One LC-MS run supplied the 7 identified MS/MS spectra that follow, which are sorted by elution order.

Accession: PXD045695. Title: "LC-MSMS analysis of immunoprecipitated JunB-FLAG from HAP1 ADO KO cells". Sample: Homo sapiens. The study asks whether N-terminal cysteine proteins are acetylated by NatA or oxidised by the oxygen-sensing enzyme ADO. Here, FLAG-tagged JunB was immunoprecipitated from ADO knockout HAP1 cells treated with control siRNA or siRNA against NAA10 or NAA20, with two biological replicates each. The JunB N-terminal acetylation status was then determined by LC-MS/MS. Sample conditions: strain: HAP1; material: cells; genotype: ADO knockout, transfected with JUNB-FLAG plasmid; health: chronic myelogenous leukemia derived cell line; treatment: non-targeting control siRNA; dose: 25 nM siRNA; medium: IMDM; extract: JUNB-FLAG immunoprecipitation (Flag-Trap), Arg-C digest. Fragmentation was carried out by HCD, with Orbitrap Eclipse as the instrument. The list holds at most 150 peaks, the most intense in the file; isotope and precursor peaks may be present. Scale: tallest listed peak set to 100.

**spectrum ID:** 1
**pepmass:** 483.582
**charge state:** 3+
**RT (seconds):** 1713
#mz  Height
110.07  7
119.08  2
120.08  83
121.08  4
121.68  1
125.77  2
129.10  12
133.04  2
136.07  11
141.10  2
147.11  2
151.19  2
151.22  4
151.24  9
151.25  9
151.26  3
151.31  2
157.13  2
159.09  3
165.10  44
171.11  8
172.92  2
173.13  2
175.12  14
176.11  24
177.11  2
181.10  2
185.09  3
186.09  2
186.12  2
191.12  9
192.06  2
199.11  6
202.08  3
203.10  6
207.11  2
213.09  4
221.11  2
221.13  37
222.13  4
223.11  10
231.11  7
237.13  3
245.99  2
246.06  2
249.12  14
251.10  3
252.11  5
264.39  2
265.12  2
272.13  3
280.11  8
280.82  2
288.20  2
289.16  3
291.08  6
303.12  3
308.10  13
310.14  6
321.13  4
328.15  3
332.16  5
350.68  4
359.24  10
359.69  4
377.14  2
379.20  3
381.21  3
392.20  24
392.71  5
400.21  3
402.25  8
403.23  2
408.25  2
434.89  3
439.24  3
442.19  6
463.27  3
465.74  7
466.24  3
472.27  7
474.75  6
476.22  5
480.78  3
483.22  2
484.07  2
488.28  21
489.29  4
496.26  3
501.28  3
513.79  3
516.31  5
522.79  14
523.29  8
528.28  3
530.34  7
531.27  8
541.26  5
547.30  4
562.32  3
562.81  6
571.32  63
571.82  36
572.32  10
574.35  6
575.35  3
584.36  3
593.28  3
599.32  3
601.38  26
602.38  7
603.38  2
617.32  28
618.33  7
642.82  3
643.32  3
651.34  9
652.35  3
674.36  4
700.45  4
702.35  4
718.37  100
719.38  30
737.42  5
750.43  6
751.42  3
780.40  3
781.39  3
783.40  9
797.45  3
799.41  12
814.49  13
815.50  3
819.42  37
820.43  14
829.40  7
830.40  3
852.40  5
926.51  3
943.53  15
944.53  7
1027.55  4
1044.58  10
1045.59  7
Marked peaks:
- y1, 175.12
- y2, 289.16
- y3, 402.25
- y4, 530.34
- y5, 601.38
- y6, 700.45
- y7, 814.49
- y8, 943.53
- y8^2, 472.27
- y9, 1044.58
- y9^2, 522.79
- y10^2, 571.32
- y11^2, 651.34
- b2, 308.10
- y2-NH3, 272.13
- y5-NH3, 584.36
- y7-NH3, 797.45
- y8-NH3, 926.51
- y8-H2O^2, 463.27
- y9-NH3, 1027.55
- y9-H2O^2, 513.79
- y10-H2O^2, 562.32
- y10-NH3^2, 562.81
- y11-NH3^2, 642.82
- a2, 280.11
- internal-PTE-H2O, 310.14
- internal-PTE, 328.15
- internal-PTEN, 442.19
- internal-PTENV, 541.26
- immonium F, 120.08
- immonium C(cam), 133.04
- immonium F+i, 121.08
- y10^2+i, 571.82
- y10^2+2i, 572.32
- y5+i, 602.38
- y5+2i, 603.38
- y7+i, 815.50
- y8+i, 944.53
- y9+i, 1045.59
Interpretation: FC[+57.0215]PTENVAKINR
Match confidence: secure, 99%
Close rivals: nothing close
Theoretical neutral mass: 1447.7242 Da
Bond coverage: 11 of 11
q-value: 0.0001
Protein's organism: Homo sapiens
Precursor neutral mass: 1447.724 Da

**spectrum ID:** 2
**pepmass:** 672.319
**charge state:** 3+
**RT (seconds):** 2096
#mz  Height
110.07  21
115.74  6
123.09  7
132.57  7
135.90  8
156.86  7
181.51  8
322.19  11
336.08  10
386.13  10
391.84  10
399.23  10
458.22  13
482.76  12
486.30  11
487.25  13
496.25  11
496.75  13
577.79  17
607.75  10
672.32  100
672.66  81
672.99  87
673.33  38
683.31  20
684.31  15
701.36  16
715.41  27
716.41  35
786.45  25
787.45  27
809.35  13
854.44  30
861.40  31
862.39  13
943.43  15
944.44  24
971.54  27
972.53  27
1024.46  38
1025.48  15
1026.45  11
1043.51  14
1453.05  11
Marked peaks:
- y5, 701.36
- y6, 861.40
- y7, 1024.46
- b3, 399.23
- b8, 854.44
- b9^2, 496.25
- b10^2, 577.79
- b9-H2O^2, 487.25
- precursor^3, 672.32
- immonium H, 110.07
- precursor^3+i, 672.66
- precursor^3+2i, 672.99
- precursor^3+3i, 673.33
Interpretation: RLEPPSSSHYC[+57.0215]LYSYR
Match confidence: probable, 90%
Close rivals: nothing close
Theoretical neutral mass: 2013.9367 Da
Bond coverage: 5 of 15
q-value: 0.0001
Protein's organism: Homo sapiens
Precursor neutral mass: 2013.935 Da

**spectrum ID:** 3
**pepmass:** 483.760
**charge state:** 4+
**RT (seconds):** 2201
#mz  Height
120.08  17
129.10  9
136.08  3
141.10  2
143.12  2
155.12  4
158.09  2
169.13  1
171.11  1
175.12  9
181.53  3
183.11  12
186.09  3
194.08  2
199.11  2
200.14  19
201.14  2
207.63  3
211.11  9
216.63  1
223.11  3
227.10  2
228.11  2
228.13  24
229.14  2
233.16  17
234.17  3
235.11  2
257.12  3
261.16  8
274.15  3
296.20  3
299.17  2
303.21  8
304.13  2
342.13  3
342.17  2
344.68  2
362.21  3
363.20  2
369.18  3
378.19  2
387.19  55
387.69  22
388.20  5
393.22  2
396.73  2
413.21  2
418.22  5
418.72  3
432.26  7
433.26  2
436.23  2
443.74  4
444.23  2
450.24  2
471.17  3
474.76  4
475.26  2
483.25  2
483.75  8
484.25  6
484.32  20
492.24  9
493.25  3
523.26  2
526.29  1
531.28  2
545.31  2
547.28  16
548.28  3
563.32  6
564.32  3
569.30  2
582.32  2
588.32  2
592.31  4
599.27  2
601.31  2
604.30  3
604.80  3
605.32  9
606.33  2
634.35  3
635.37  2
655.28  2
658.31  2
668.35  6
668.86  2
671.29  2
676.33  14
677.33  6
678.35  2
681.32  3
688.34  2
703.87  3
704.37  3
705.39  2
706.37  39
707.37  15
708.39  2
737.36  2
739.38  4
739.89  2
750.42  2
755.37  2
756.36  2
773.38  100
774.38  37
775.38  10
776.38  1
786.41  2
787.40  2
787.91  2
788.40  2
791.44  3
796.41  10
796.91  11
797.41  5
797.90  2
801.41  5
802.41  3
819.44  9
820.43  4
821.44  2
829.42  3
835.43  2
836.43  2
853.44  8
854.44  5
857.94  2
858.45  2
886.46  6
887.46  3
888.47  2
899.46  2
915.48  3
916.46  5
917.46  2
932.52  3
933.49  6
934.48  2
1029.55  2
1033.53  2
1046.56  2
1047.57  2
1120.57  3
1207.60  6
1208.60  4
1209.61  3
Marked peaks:
- y1, 175.12
- y2, 303.21
- y3, 432.26
- y3^2, 216.63
- y4, 547.28
- y4^2, 274.15
- y5, 676.33
- y6, 773.38
- y6^2, 387.19
- y7, 886.46
- y7^2, 443.74
- y8, 1033.53
- y9, 1120.57
- y10, 1207.60
- y10^2, 604.30
- y11^2, 668.35
- y12^2, 703.87
- y13^2, 739.38
- y13^3, 493.25
- y14^2, 796.41
- y14^3, 531.28
- b2, 228.13
- b5, 526.29
- b10, 1046.56
- y1-NH3, 158.09
- y3-H2O^2, 207.63
- y5-H2O, 658.31
- y6-H2O, 755.37
- y6-NH3, 756.36
- y6-H2O^2, 378.19
- y14-H2O^2, 787.40
- b2-NH3, 211.11
- a2, 200.14
- internal-NA, 186.09
- internal-PE-CO, 199.11
- internal-PE, 227.10
- internal-FL-CO, 233.16
- internal-SF, 235.11
- internal-NAA, 257.12
- internal-FL, 261.16
- internal-INA, 299.17
- internal-PED, 342.13
- internal-NINA, 413.21
- internal-KSSF, 450.24
- internal-PEDE, 471.17
- internal-PEDEK, 599.27
- immonium F, 120.08
- a2+i, 201.14
- b2+i, 229.14
- internal-FL-CO+i, 234.17
- y6^2+i, 387.69
- y6^2+2i, 388.20
- y3+i, 433.26
- y7^2+i, 444.23
- y4+i, 548.28
- y10^2+i, 604.80
- y5+i, 677.33
- y12^2+i, 704.37
- y13^2+i, 739.89
- y6+i, 774.38
- y6+2i, 775.38
- y6+3i, 776.38
- y14^2+i, 796.91
- y14^2+2i, 797.41
- y7+i, 887.46
- y7+2i, 888.47
- b10+i, 1047.57
- y10+i, 1208.60
- y10+2i, 1209.61
Interpretation: LNINAAKSSFLPEDEKR
Match confidence: secure, 99%
Close rivals: nothing close
Theoretical neutral mass: 1931.0112 Da
Bond coverage: 15 of 16
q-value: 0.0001
Protein's organism: Homo sapiens
Precursor neutral mass: 1931.011 Da

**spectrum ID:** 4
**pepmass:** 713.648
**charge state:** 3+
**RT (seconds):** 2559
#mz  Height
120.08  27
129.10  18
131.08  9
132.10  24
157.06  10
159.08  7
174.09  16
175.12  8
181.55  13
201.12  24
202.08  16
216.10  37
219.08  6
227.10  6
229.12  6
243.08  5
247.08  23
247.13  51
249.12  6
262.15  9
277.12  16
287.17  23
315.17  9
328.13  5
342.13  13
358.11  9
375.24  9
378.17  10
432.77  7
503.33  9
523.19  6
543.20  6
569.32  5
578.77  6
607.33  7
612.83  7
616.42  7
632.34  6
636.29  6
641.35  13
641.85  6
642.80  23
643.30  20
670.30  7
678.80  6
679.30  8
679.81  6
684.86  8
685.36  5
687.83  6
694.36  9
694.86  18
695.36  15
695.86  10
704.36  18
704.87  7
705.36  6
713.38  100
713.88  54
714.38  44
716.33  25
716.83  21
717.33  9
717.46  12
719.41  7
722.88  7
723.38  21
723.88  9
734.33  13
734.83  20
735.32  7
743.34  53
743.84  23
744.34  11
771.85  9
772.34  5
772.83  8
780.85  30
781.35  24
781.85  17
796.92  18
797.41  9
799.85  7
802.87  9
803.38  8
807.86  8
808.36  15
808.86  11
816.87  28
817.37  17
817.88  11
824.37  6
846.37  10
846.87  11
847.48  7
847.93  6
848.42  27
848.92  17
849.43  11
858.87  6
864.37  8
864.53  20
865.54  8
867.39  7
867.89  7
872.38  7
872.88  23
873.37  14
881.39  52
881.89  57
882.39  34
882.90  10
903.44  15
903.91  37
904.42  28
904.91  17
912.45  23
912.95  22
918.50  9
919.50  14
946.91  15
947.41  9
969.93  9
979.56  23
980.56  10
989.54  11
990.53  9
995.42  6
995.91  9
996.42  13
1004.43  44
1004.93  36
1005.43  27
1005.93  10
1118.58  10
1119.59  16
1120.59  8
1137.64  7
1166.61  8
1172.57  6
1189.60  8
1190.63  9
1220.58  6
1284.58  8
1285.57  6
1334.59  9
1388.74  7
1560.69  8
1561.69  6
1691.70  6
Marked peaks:
- y1, 132.10
- y2, 247.13
- y3, 378.17
- y13^2, 734.83
- b2, 202.08
- b5, 543.20
- b13^2, 679.30
- b14^2, 743.34
- b15^2, 816.87
- b16^2, 881.39
- b17^2, 946.91
- b18^2, 1004.43
- y2-H2O, 229.12
- b13-H2O^2, 670.30
- b14-H2O^2, 734.33
- b15-H2O^2, 807.86
- b15-NH3^2, 808.36
- b16-H2O^2, 872.38
- b16-NH3^2, 872.88
- b18-H2O^2, 995.42
- b18-NH3^2, 995.91
- a2, 174.09
- internal-PED, 342.13
- internal-FEMD, 523.19
- immonium F, 120.08
- b14^2+i, 743.84
- b14^2+2i, 744.34
- b15-NH3^2+i, 808.86
- b15^2+i, 817.37
- b15^2+2i, 817.88
- b16-NH3^2+i, 873.37
- b16^2+i, 881.89
- b16^2+2i, 882.39
- b16^2+3i, 882.90
- b17^2+i, 947.41
- b18-NH3^2+i, 996.42
- b18^2+i, 1004.93
- b18^2+2i, 1005.43
- b18^2+3i, 1005.93
Interpretation: NSPEDKRAGGEESQFEMDI
Match confidence: secure, 99%
Close rivals: nothing close
Theoretical neutral mass: 2137.9222 Da
Bond coverage: 9 of 18
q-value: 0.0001
Protein's organism: Homo sapiens
Precursor neutral mass: 2137.922 Da

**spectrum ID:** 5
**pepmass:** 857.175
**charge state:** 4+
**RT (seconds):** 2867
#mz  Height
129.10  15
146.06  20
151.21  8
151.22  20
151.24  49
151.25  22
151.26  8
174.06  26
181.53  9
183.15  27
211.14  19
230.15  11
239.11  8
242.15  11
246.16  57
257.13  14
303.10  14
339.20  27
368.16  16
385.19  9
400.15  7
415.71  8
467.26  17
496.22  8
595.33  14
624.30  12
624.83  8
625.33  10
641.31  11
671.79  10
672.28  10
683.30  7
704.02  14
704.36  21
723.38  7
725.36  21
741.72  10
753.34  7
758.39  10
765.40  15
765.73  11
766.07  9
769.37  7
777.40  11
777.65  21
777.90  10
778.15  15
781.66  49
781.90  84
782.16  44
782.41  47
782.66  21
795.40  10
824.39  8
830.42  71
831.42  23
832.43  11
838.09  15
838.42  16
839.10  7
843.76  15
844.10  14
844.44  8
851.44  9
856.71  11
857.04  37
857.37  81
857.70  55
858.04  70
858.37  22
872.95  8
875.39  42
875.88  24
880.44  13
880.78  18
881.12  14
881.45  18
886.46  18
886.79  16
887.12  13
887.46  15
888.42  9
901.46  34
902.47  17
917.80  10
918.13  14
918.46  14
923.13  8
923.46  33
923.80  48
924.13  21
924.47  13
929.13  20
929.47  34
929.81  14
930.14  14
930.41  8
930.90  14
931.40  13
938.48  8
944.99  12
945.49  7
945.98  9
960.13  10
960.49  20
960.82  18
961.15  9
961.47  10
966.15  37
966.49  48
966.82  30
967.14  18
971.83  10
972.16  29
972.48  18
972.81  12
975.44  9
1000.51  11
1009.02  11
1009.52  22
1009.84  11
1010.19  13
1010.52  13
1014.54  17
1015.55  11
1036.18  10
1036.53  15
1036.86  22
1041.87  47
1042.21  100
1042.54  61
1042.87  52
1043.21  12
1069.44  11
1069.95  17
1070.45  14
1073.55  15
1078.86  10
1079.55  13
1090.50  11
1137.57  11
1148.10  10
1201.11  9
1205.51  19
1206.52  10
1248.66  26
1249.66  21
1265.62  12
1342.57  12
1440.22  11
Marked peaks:
- y2, 246.16
- y7, 830.42
- y7^2, 415.71
- y8, 901.46
- y9, 1014.54
- y11, 1248.66
- y11^2, 624.83
- y16^2, 944.99
- y17^2, 1009.02
- y19^3, 758.39
- y20^2, 1201.11
- y21^3, 843.76
- y22^3, 886.46
- y23^3, 929.13
- y24^3, 971.83
- y25^3, 1009.52
- y26^3, 1041.87
- y26^4, 781.66
- b1, 174.06
- b2, 303.10
- b3, 400.15
- b6, 769.37
- y17-NH3^2, 1000.51
- a1, 146.06
- internal-PLQ, 339.20
- internal-QQQ, 385.19
- internal-PLQQ, 467.26
- internal-PLQQQQ, 723.38
- y11^2+i, 625.33
- y26^4+i, 781.90
- y26^4+2i, 782.16
- y26^4+3i, 782.41
- y7+i, 831.42
- y7+2i, 832.43
- y21^3+i, 844.10
- y22^3+i, 886.79
- y22^3+2i, 887.12
- y22^3+3i, 887.46
- y8+i, 902.47
- y16^2+i, 945.49
- y16^2+2i, 945.98
- y24^3+i, 972.16
- y9+i, 1015.55
- y26^3+i, 1042.21
- y26^3+2i, 1042.54
- y26^3+3i, 1042.87
- y11+i, 1249.66
Interpretation: [+42.0106]-MEPLQQQQQQQQQQQKQPHLAPLQMDAR
Match confidence: secure, 99%
Close rivals: nothing close
Theoretical neutral mass: 3424.6728 Da
Bond coverage: 16 of 27
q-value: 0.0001
Protein's organism: Homo sapiens
Precursor neutral mass: 3424.671 Da

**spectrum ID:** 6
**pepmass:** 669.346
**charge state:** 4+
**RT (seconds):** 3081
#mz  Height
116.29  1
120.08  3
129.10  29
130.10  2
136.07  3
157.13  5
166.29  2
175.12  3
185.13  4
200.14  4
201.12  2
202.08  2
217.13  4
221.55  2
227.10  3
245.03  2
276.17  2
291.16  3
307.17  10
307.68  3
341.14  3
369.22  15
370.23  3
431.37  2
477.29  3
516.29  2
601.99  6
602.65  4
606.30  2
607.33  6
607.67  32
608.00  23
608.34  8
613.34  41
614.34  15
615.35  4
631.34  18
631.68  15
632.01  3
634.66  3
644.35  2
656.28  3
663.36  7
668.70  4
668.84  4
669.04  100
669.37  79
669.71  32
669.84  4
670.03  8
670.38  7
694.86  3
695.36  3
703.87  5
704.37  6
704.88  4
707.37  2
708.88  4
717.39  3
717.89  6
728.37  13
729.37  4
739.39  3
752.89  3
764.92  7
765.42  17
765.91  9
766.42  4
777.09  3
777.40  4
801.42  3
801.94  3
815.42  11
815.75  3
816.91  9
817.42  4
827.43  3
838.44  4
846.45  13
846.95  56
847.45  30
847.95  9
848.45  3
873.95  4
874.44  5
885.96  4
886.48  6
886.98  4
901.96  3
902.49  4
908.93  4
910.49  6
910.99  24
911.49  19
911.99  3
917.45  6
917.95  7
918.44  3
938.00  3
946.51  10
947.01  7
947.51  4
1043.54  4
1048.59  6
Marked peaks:
- y1, 175.12
- y3, 369.22
- y4, 516.29
- y5, 613.34
- y5^2, 307.17
- y6, 728.37
- b2, 276.17
- b9, 1048.59
- b13^2, 703.87
- b15^2, 816.91
- b16^2, 873.95
- b17^2, 917.45
- y8-H2O, 910.49
- b13-H2O^2, 694.86
- b13-NH3^2, 695.36
- b17-NH3^2, 908.93
- internal-PEN, 341.14
- immonium F, 120.08
- y5^2+i, 307.68
- y3+i, 370.23
- y5+i, 614.34
- y5+2i, 615.35
- b13^2+i, 704.37
- y6+i, 729.37
- b15^2+i, 817.42
- b16^2+i, 874.44
- b17^2+i, 917.95
Interpretation: KFGAQFKLQPSSSPENSLDPFPPR
Match confidence: probable, 90%
Close rivals: nothing close
Theoretical neutral mass: 2673.3551 Da
Bond coverage: 11 of 23
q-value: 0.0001
Protein's organism: Homo sapiens
Precursor neutral mass: 2673.355 Da

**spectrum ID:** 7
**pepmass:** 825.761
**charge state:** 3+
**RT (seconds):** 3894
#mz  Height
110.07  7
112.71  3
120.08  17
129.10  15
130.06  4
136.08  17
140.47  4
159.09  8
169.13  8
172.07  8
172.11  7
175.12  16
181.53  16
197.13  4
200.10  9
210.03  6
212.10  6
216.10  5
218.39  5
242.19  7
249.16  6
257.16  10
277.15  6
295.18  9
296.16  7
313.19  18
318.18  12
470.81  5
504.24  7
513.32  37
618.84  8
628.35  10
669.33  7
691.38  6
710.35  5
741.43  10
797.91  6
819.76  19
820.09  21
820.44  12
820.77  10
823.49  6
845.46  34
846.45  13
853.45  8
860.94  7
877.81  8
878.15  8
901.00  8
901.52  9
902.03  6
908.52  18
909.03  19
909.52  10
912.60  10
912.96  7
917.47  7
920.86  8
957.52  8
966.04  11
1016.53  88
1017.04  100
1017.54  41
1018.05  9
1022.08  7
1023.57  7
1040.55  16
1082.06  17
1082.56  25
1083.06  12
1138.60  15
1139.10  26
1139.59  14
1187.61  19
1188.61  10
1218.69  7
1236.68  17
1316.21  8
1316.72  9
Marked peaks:
- y1, 175.12
- y7, 845.46
- y14^2, 860.94
- y15^2, 917.47
- y17^2, 1016.53
- y18^2, 1082.06
- y19^2, 1138.60
- b2, 200.10
- b3, 313.19
- b3-H2O, 295.18
- b3-NH3, 296.16
- a2, 172.11
- precursor-H2O^3, 819.76
- immonium F, 120.08
- immonium Y, 136.08
- precursor-H2O^3+i, 820.09
- y7+i, 846.45
- y17^2+i, 1017.04
- y17^2+2i, 1017.54
- y17^2+3i, 1018.05
- y18^2+i, 1082.56
- y18^2+2i, 1083.06
- y19^2+i, 1139.10
Interpretation: QALMPTLEALYRQDPESLPFR
Match confidence: probable, 90%
Close rivals: nothing close
Theoretical neutral mass: 2474.2628 Da
Bond coverage: 7 of 20
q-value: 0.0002
Precursor neutral mass: 2474.261 Da